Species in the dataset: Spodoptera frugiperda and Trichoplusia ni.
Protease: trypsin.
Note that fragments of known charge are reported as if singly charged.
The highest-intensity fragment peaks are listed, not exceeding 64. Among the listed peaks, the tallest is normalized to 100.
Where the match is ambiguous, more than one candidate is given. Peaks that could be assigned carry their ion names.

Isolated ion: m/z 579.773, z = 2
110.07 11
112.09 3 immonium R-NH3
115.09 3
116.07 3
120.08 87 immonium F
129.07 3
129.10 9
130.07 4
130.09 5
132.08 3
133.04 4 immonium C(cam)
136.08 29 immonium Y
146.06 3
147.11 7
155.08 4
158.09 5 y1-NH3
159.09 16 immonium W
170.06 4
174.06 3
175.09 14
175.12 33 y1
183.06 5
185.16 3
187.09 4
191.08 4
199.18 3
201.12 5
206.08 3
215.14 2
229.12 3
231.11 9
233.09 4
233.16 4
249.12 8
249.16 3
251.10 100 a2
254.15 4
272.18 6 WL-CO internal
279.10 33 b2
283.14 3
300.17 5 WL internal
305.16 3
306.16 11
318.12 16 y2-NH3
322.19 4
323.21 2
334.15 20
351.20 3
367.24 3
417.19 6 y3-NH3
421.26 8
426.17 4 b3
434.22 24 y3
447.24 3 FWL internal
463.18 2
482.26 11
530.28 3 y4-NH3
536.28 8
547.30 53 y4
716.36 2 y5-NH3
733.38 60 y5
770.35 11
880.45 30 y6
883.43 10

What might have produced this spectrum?
DYFWLVC[Carbamidomethyl]R 0.99

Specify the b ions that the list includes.
b2 and b3.